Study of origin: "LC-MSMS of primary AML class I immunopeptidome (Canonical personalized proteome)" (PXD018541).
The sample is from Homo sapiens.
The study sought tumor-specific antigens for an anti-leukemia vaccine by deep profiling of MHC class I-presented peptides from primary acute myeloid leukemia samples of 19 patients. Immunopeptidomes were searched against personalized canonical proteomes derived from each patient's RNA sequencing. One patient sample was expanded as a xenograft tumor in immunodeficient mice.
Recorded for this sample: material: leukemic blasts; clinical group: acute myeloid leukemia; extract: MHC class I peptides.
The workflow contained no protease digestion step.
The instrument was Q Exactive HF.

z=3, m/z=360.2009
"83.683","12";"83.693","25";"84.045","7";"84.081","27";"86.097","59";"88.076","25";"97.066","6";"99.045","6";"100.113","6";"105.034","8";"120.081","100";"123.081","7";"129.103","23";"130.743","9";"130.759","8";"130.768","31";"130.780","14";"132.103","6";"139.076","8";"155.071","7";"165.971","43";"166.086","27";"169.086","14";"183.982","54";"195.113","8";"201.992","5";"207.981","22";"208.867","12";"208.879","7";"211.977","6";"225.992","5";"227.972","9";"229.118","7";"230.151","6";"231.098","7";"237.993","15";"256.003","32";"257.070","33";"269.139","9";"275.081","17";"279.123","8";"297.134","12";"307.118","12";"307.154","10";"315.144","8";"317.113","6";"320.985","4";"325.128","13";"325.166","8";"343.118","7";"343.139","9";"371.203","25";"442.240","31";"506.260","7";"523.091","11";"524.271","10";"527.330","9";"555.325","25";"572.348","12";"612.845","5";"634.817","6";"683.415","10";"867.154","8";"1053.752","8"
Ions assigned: 84.045 -> immonium E-H2O, 84.081 -> immonium K-NH3, 86.097 -> immonium L/I, 166.086 -> y1, 371.203 -> b3, 442.240 -> b4, 506.260 -> y4-H2O, 524.271 -> y4, 527.330 -> a5, 555.325 -> b5, 683.415 -> b6
Assignment: VRDALKTEF
Est. probability: 99%
Other contenders: -
Mods: none
Precursor neutral mass: 1077.581 Da
Order not shown by the fragments: V1-D3, T7-E8